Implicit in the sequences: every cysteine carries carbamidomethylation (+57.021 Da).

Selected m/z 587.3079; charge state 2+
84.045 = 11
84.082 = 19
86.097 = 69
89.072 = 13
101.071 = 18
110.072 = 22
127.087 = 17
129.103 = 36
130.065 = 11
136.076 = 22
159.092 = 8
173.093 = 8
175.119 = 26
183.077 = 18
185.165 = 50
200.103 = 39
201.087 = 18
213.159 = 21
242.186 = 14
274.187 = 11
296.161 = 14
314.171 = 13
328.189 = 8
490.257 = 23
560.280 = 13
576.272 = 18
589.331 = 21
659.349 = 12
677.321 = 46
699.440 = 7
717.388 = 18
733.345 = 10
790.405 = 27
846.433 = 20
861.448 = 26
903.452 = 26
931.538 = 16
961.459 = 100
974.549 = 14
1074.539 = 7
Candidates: {"VLDEQVSEVR": "firm"}
Calculated mass: 1172.6037 Da
Precursor error: -2.1 ppm
Source protein: Chaperone protein HtpG (htpG, Q9I3C5)
Position in protein: 525-534
Protein's organism: Pseudomonas aeruginosa
Neutral mass: 1172.601 Da
Order not shown by the fragments: S7-E8
What each peak is:
175.119	y1
274.187	y2
490.257	y4
589.331	y5
717.388	y6
846.433	y7
961.459	y8
1074.539	y9
213.159	b2
328.189	b3
185.165	a2
84.045	imm(E-18)
86.097	imm(L/I)
101.071	imm(Q)

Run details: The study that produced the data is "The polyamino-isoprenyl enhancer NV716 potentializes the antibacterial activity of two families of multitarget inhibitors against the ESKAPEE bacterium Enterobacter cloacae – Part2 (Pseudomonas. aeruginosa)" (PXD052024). This sample is of Pseudomonas aeruginosa BWHPSA046 origin. Sample details: strain: PAO1; material: total cell lysate; extract: streptavidin enrichment of desthiobiotin-clicked proteins. Cleaved with trypsin. Acquisition was done on Q Exactive Plus. The software merged each recognised isotope cluster into one peak at charge 1.